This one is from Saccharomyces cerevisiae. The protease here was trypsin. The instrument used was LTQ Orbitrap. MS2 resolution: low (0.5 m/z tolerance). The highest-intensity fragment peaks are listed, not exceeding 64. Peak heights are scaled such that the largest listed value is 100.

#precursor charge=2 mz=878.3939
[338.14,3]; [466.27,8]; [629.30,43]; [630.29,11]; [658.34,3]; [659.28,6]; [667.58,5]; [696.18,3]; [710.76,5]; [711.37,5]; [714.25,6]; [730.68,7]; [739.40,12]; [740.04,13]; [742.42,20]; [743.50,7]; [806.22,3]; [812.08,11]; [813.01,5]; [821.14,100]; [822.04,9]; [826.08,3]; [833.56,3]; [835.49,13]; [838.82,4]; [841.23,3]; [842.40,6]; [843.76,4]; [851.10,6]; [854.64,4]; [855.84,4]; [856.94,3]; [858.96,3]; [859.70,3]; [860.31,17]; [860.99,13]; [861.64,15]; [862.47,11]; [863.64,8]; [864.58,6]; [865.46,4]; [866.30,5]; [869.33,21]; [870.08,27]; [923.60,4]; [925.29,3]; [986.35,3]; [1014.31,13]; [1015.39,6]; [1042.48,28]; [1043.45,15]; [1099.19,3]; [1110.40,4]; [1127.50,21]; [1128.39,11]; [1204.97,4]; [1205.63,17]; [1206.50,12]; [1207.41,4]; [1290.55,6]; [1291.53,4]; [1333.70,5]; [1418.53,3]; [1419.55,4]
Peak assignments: y2+ = 338.14; y3+ = 466.27; y4+ = 629.30; y5+ = 742.42; y7+ = 1042.48; y8+ = 1205.63; y9+ = 1333.70; y11++ = 739.40; y12++ = 821.14; b6+ = 714.25; b8+ = 1014.31; b9+ = 1127.50; b10+ = 1290.55; b11+ = 1418.53; y12-H2O++ = 812.08; b6-H2O+ = 696.18; b7-NH3+ = 860.31; b9-NH3+ = 1110.40; prec-H2O++ = 869.33; y4+ isotope = 630.29; y5+ isotope = 743.50; b8+ isotope = 1015.39; y7+ isotope = 1043.45; b9+ isotope = 1128.39; y8+ isotope = 1206.50; b10+ isotope = 1291.53
Top hit: DYGSQYYHIYQYR
Conf.: 99%
Chemical formula: C82H106N20O24; Intensity explained: 63%; Bonds covered: 9 of 12; Organism: Saccharomyces cerevisiae; Observed mass: 1754.773 Da